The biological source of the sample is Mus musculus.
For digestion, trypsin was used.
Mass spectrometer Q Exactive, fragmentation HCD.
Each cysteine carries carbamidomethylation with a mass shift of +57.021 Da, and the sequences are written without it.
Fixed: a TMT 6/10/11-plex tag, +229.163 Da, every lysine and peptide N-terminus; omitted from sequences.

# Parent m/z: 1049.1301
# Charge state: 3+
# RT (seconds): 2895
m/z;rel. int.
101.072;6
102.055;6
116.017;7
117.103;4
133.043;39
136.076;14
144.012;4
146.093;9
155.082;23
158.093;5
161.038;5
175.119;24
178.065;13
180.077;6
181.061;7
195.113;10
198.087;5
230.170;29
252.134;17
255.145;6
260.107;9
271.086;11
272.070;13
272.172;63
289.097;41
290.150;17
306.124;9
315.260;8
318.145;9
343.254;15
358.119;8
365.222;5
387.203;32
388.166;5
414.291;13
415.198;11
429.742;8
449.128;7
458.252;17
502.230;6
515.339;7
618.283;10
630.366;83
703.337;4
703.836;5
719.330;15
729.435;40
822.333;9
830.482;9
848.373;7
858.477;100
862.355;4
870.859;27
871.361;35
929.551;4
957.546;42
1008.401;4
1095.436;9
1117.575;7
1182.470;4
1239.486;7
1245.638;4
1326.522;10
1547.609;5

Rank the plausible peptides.
IATDVEVCQCPPGYSGSSCETCWPR 99%

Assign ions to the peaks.
858.477 -> b6, 630.366 -> b4, 272.172 -> y2, 957.546 -> b7, 289.097 -> internal CQ, 729.435 -> b5, 133.043 -> C(cam) immonium, 871.361 -> y15(2+)+i, 230.170 -> intact tag, 870.859 -> y15(2+), 175.119 -> y1, 155.082 -> internal PG, 252.134 -> internal PPG, 458.252 -> y3, 719.330 -> y5, 343.254 -> b1, 136.076 -> Y immonium, 414.291 -> b2, 415.198 -> internal PPGY, 1326.522 -> y11, 195.113 -> internal PP, 618.283 -> y4, 822.333 -> y14(2+), 1095.436 -> y8, 318.145 -> internal PGY, 260.107 -> internal VC, 830.482 -> a6, 315.260 -> a1, 1117.575 -> b8, 515.339 -> b3, 848.373 -> y6, 1239.486 -> y10, 449.128 -> internal CQC, 102.055 -> E immonium, 255.145 -> y2-NH3, 502.230 -> internal PPGYS, 101.072 -> Q immonium, 158.093 -> y1-NH3, 388.166 -> internal VCQ, 1245.638 -> b9, 1182.470 -> y9, 929.551 -> a7, 1008.401 -> y7

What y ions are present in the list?
y1, y2, y3, y4, y5, y6, y7, y8, y9, y10, y11, y14 and y15.

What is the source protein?
Laminin subunit alpha-2 (Lama2, Q60675), residues 713 to 737.

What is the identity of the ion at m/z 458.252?
What appears at m/z 458.252 is y3, namely the last 3 residues (WPR), charge 1+.